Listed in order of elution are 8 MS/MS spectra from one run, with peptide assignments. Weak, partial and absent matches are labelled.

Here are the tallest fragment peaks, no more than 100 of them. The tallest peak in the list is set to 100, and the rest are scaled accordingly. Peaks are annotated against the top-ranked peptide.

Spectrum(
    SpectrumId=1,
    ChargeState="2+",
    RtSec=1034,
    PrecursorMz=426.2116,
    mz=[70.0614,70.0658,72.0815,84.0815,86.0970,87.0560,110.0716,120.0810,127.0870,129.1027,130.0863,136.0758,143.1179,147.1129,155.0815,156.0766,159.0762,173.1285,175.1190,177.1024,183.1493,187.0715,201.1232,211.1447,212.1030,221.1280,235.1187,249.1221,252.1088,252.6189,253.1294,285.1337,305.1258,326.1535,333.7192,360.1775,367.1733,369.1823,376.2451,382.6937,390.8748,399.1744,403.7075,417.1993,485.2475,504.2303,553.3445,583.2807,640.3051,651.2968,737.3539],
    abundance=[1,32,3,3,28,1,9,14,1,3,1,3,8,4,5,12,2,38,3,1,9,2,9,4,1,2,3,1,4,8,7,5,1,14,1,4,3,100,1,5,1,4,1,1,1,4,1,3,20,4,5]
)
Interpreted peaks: 156.08 (y1 +H), 253.13 (y2 +P), 367.17 (y3 +N), 504.23 (y4 +H), 252.62 (y4++), 651.30 (y5 +F), 326.15 (y5++), 382.69 (y6++ +L), 201.12 (b2 +SL), 485.25 (b4 +FH), 235.12 (y2-H2O), 173.13 (a2), 212.10 (int NP), 252.11 (int HN), 285.13 (int FH), 399.17 (int FHN), 70.07 (imm(P)), 86.10 (imm(L/I)), 87.06 (imm(N)), 110.07 (imm(H)), 120.08 (imm(F))
Putative IDs:
  SLFHNPH: very high
Theoretical neutral mass: 850.4086 Da
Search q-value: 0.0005
Organism: Psylliodes chrysocephalus
Neutral mass: 850.409 Da

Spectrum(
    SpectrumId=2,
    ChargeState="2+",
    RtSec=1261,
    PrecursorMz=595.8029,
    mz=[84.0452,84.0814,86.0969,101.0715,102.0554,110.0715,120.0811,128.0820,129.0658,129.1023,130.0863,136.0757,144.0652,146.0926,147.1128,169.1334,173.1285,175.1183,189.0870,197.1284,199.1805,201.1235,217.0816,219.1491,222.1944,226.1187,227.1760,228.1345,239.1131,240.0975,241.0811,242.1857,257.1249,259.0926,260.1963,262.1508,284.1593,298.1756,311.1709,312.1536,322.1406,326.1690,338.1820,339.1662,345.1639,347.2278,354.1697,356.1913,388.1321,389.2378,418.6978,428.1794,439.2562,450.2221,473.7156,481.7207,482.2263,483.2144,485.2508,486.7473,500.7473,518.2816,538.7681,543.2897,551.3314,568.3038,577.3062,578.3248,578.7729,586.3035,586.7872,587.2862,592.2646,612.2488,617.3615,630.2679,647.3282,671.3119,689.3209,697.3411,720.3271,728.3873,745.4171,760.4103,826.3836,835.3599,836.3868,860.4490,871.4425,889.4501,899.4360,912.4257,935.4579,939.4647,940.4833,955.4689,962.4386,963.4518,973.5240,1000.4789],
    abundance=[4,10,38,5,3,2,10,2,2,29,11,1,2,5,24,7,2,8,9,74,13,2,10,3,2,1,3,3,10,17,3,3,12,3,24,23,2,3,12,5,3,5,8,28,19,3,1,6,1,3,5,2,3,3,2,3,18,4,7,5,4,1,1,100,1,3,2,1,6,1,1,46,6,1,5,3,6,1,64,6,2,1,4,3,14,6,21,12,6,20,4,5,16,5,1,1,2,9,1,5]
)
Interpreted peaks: 147.11 (y1 +K), 347.23 (y3 +TV), 617.36 (y6 +GNV), 745.42 (y7 +Q), 860.45 (y8 +D), 973.52 (y9 +I), 217.08 (b2 +DT), 630.27 (b6), 129.10 (y1-H2O), 130.09 (y1-NH3), 728.39 (y7-NH3), 312.15 (b3-H2O), 189.09 (a2), 586.30 (p-H2O++), 586.79 (p-NH3++), 84.05 (imm(Q-NH3)), 84.08 (imm(K-NH3)), 86.10 (imm(L/I)), 101.07 (imm(Q)), 587.29 (p-NH3++ isotope)
Putative IDs:
  DTIDQGNVTVK isolated at M+1: moderate
Neutral mass: 1189.591 Da (M+1 peak)

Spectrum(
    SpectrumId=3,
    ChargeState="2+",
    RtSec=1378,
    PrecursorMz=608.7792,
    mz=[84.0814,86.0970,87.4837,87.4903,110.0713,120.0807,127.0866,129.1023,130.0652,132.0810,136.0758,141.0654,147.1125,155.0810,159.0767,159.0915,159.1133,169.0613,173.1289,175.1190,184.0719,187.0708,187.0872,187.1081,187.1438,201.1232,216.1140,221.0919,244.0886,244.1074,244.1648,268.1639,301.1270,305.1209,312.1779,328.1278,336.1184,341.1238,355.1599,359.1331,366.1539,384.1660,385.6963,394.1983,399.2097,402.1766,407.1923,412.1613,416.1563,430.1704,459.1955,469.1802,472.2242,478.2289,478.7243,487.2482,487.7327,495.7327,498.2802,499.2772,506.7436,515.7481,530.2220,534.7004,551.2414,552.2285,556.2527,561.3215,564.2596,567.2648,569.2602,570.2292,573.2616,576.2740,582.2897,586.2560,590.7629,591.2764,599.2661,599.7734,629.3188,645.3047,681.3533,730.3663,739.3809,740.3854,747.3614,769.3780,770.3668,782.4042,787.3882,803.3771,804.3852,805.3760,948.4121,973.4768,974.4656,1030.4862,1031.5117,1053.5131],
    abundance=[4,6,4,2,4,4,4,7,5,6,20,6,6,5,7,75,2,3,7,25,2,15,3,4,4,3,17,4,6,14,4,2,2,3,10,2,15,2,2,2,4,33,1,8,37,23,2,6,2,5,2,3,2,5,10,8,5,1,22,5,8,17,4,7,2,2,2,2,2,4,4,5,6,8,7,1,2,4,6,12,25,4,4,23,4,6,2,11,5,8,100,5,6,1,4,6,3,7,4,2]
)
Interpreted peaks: 175.12 (y1 +R), 312.18 (y2 +H), 399.21 (y3 +S), 498.28 (y4 +V), 629.32 (y5 +M), 730.37 (y6 +T), 787.39 (y7 +G), 394.20 (y7++), 1030.49 (y9 +GW), 515.75 (y9++), 573.26 (y10++ +N(+0.98)), 187.07 (b2 +AN(+0.98)), 430.17 (b4 +GW), 769.38 (y7-H2O), 770.37 (y7-NH3), 478.23 (y8-H2O++), 478.72 (y8-NH3++), 506.74 (y9-H2O++), 564.26 (y10-H2O++), 169.06 (b2-H2O), 412.16 (b4-H2O), 469.18 (b5-H2O), 570.23 (b6-H2O), 159.08 (a2), 402.18 (a4), 599.77 (p-H2O++), 159.11 (int VS-CO), 187.11 (int VS), 216.11 (int GW-CO), 244.11 (int GW), 301.13 (int GWG), 359.13 (int N(+0.98)GW), 416.16 (int N(+0.98)GWG), 110.07 (imm(H)), 159.09 (imm(W))
Putative IDs:
  AN(+0.98)GWGTMVSHR: very high
Theoretical neutral mass: 1215.5455 Da
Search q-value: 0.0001
Organism: Psylliodes chrysocephalus
Neutral mass: 1215.544 Da

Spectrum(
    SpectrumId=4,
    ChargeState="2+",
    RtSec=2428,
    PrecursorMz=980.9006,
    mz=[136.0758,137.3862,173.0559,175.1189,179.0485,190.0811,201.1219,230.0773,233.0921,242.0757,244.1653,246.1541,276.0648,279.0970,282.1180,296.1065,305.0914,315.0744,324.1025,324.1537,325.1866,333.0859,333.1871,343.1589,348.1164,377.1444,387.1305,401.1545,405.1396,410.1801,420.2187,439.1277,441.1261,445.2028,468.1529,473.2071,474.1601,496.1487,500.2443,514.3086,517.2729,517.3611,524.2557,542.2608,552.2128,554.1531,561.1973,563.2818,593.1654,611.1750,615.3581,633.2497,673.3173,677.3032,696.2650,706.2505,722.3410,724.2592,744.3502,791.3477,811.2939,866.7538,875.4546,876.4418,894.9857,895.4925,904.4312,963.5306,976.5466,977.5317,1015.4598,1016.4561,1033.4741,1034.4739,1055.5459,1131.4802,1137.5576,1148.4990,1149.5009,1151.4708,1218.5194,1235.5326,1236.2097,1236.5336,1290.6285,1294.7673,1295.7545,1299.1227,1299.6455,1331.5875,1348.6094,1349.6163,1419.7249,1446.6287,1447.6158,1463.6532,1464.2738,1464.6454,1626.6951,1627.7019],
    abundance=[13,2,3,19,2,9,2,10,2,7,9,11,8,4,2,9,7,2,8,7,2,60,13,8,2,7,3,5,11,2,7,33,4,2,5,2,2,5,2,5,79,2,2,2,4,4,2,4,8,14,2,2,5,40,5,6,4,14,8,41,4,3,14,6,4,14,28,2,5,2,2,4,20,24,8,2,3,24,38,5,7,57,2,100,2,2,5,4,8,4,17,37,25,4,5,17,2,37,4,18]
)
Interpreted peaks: 175.12 (y1 +R), 246.15 (y2 +A), 333.19 (y3 +S), 420.22 (y4 +S), 517.27 (y5 +P), 677.30 (y6 +C(+57.02)), 791.35 (y7 +N), 904.43 (y8 +L), 1033.47 (y9 +E), 1148.50 (y10 +D), 1235.53 (y11 +S), 1348.61 (y12 +L), 1463.65 (y13 +D), 1626.70 (y14 +Y), 173.06 (b2 +GD), 333.09 (b3 +C(+57.02)), 496.15 (b4 +Y), 611.18 (b5 +D), 724.26 (b6 +L), 811.29 (b7 +S), 500.24 (y5-NH3), 1015.46 (y9-H2O), 1016.46 (y9-NH3), 1131.48 (y10-NH3), 1331.59 (y12-NH3), 1446.63 (y13-NH3), 315.07 (b3-H2O), 593.17 (b5-H2O), 706.25 (b6-H2O), 305.09 (a3), 468.15 (a4), 696.27 (a6), 201.12 (int LS), 276.06 (int DC(+57.02)), 279.10 (int YD), 296.11 (int C(+57.02)Y-CO), 324.10 (int C(+57.02)Y), 343.16 (int PSSA), 439.13 (int DC(+57.02)Y), 552.21 (int C(+57.02)YDL), 554.15 (int DC(+57.02)YD), 136.08 (imm(Y)), 1034.47 (y9 isotope), 1149.50 (y10 isotope), 1236.53 (y11 isotope), 1349.62 (y12 isotope), 1464.65 (y13 isotope), 1627.70 (y14 isotope)
Putative IDs:
  GDC(+57.02)YDLSDELNC(+57.02)PSSAR isolated at M+2: very high
Theoretical neutral mass: 1957.7782 Da
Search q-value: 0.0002
Organism: Psylliodes chrysocephalus
Neutral mass: 1959.787 Da (M+2 peak)

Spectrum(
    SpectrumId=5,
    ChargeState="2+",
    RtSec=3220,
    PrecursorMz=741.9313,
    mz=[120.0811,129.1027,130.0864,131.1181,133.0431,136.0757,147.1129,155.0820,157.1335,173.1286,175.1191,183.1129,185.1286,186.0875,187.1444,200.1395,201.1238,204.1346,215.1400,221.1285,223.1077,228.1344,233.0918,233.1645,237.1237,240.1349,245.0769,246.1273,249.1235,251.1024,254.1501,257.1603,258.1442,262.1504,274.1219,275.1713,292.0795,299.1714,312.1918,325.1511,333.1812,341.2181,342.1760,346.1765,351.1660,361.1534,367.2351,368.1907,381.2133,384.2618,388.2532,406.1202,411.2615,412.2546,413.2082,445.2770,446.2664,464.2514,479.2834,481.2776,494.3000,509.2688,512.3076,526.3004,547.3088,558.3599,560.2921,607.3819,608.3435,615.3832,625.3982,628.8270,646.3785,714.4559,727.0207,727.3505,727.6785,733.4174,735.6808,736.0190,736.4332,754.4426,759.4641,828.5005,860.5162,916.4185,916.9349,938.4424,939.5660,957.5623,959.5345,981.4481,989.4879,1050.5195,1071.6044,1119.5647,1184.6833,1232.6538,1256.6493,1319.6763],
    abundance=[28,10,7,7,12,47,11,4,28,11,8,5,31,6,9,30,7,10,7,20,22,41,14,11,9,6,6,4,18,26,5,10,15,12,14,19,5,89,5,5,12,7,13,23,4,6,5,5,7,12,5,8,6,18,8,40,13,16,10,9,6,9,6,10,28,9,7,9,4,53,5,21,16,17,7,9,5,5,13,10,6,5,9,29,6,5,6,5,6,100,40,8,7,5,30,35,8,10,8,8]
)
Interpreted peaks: 147.11 (y1 +K), 333.18 (y2 +E(+57.02)), 446.27 (y3 +I), 547.31 (y4 +T), 646.38 (y5 +V), 759.46 (y6 +L), 860.52 (y7 +T), 957.56 (y8 +P), 479.28 (y8++), 1071.60 (y9 +N), 1184.68 (y10 +L), 185.13 (b2 +AL), 299.17 (b3 +N), 412.25 (b4 +L), 526.30 (b5 +N), 129.10 (y1-H2O), 130.09 (y1-NH3), 939.57 (y8-H2O), 509.27 (b5-NH3), 157.13 (a2), 384.26 (a4), 733.42 (p-NH3++), 312.19 (int PTL), 341.22 (int LNL), 342.18 (int NLN), 411.26 (int PTLV), 512.31 (int PTLVT)
Putative IDs:
  ALNLNPTLVTIE(+57.02)K: moderate
Neutral mass: 1481.848 Da

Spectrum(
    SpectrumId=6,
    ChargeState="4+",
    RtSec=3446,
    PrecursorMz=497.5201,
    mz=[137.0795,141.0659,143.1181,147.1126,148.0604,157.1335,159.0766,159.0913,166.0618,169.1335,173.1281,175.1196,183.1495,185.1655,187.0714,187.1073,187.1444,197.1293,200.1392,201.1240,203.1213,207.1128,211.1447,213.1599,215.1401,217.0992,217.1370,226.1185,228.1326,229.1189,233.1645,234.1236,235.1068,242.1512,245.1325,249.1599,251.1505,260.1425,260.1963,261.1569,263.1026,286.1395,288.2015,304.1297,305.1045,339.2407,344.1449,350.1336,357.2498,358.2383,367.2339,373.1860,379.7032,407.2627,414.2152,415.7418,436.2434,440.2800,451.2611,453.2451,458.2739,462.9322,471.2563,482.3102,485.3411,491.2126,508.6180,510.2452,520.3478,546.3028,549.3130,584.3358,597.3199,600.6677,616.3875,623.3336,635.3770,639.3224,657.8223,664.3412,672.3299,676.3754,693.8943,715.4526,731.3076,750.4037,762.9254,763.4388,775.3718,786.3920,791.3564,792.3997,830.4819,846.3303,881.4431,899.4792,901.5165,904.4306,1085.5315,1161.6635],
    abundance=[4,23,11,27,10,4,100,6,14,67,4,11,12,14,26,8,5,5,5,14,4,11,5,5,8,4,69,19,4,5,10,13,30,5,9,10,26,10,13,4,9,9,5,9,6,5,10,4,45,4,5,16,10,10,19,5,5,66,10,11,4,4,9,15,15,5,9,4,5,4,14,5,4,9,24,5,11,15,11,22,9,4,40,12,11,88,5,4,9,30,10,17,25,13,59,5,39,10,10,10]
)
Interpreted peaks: 147.11 (y1 +K), 260.20 (y2 +L), 357.25 (y3 +P), 485.34 (y4 +K), 616.39 (y5 +M), 715.45 (y6 +V), 830.48 (y7 +D), 415.74 (y7++), 901.52 (y8 +A), 451.26 (y8++), 1161.66 (y10 +FI), 693.89 (y12++ +PQ), 462.93 (y12+++), 508.62 (y13+++ +H), 600.67 (y15+++ +YI), 187.07 (b2 +DA), 350.13 (b3 +Y), 1085.53 (b9), 339.24 (y3-H2O), 159.08 (a2), 286.14 (int ADV), 373.19 (int PQF), 414.22 (int YIH), 510.25 (int HPQF), 672.33 (int PQFIAD)
Putative IDs:
  DAYIHPQFIADVMKPLK isolated at M+1: very high
Theoretical neutral mass: 1985.0445 Da
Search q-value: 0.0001
Organism: Psylliodes chrysocephalus
Neutral mass: 1986.051 Da (M+1 peak)

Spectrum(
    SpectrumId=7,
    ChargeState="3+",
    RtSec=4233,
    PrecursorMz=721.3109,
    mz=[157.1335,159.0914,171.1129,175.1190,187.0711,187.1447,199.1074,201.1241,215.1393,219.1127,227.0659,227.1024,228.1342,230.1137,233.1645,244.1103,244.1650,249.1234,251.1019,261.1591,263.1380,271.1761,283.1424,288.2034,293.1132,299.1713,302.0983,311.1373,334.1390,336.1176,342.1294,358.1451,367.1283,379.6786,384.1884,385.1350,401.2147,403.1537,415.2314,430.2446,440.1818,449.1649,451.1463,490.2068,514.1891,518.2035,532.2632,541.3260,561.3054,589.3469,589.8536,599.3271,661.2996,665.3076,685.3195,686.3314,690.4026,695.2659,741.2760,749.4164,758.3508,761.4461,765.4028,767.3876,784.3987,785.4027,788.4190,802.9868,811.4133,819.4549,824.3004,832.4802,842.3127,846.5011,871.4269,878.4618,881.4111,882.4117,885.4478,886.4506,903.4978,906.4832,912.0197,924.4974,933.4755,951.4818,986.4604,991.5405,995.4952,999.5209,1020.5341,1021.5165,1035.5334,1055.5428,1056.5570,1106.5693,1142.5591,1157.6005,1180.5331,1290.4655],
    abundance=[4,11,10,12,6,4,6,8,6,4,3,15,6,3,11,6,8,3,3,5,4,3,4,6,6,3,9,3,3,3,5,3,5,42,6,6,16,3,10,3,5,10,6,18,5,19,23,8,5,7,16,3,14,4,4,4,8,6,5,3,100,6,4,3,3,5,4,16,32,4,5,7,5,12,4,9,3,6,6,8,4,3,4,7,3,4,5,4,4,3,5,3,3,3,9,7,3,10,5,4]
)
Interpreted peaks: 175.12 (y1 +R), 401.21 (y3 +PE), 661.30 (y5 +EM), 758.35 (y6 +P), 379.68 (y6++), 871.43 (y7 +I), 986.46 (y8 +D), 302.10 (b3 +EDG), 842.31 (b7), 1290.47 (b11), 384.19 (y3-NH3), 227.07 (b2-H2O), 385.14 (b4-H2O), 695.27 (b6-H2O), 824.30 (b7-H2O), 334.14 (int EFG), 358.15 (int PEM), 440.18 (int FYE), 449.16 (int FGED)
Putative IDs:
  EDGTFYEFGEDIPEMPER isolated at M+1: very high
Theoretical neutral mass: 2159.8994 Da
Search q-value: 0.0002
Organism: Psylliodes chrysocephalus
Neutral mass: 2160.911 Da (M+1 peak)

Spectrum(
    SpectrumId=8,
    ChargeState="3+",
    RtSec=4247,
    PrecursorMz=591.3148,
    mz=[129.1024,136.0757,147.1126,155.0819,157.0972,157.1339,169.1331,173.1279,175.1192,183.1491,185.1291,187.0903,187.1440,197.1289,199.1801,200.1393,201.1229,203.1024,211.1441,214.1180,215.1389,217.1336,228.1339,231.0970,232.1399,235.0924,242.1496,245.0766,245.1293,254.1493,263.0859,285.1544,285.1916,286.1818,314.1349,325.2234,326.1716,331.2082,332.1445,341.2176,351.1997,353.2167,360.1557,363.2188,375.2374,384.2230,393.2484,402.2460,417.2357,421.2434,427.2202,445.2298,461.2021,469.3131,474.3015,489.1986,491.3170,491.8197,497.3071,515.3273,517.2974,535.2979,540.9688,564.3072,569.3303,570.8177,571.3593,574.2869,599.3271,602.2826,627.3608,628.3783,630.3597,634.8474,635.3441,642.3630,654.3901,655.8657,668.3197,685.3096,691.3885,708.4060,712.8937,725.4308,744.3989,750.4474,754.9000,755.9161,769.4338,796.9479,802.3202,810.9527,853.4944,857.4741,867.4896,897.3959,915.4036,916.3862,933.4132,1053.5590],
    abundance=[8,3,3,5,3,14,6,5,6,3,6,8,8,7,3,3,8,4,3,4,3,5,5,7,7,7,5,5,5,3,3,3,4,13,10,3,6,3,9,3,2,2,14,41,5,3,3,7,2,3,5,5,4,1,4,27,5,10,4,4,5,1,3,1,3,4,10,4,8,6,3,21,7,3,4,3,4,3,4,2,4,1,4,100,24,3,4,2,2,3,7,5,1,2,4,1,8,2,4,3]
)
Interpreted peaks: 175.12 (y1 +R), 375.24 (y3 +SL), 474.30 (y4 +V), 571.36 (y5 +P), 286.18 (y5++), 628.38 (y6 +G), 725.43 (y7 +P), 363.22 (y7++), 231.10 (b2 +TE), 332.14 (b3 +T), 445.23 (b4 +I), 933.41 (b8), 708.41 (y7-NH3), 314.13 (b3-H2O), 427.22 (b4-H2O), 915.40 (b8-H2O), 203.10 (a2), 417.24 (a4), 254.15 (int GPV), 351.20 (int PGPV), 360.16 (int PFD), 489.20 (int PFDE), 602.28 (int PFDEI)
Putative IDs:
  TETIPFDEIPGPVSLR isolated at M+1: very high
Theoretical neutral mass: 1769.9200 Da
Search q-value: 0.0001
Neutral mass: 1770.923 Da (M+1 peak)

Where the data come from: The sample was obtained from Psylliodes chrysocephalus. The protein sample was treated with trypsin for digestion. Instrument: Q Exactive (fragmentation by HCD).